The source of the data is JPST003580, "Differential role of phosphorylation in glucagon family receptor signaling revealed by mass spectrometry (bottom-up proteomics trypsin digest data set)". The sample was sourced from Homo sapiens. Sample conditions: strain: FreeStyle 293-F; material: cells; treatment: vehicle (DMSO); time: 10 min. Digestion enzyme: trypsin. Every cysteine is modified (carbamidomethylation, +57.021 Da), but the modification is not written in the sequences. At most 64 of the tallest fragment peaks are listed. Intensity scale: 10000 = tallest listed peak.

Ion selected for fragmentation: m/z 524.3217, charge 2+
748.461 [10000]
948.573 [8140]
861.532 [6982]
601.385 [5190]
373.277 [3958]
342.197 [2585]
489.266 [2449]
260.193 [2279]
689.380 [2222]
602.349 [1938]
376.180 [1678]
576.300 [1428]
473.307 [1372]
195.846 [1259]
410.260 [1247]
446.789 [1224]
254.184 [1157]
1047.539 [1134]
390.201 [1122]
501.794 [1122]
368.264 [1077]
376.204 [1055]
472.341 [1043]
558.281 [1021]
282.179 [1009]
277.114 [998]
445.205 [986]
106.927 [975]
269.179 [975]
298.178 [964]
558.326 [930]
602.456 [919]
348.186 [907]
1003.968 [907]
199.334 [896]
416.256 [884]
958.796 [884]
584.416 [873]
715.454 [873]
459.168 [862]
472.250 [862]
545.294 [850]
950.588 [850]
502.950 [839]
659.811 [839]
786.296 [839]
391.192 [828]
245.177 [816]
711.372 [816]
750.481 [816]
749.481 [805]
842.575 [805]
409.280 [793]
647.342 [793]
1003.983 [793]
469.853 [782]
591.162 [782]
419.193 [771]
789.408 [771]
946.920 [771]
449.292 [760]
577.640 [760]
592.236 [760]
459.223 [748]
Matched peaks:
mz,ion
260.193,y2
373.277,y3
472.341,y4
601.385,y5
748.461,y6
861.532,y7
948.573,y8
576.300,b5
282.179,b3-H2O
558.281,b5-H2O
277.114,int(FE)
342.197,int(EVL)
348.186,int(SLF)
376.180,int(FEV)
390.201,int(LFE)
489.266,int(LFEV)
Putative IDs:
  VSLFEVLLK, 99%
PTMs: none
Molecular formula: C51H86N10O13
Calculated mass: 1046.6376 Da
Cleavages seen: 7 of 8
Protein match: DNA-dependent protein kinase catalytic subunit (PRKDC, P78527)
Protein positions: 291-299
Species: Homo sapiens
Observed mass: 1046.629 Da
Peptide ends: one end was not made by the enzyme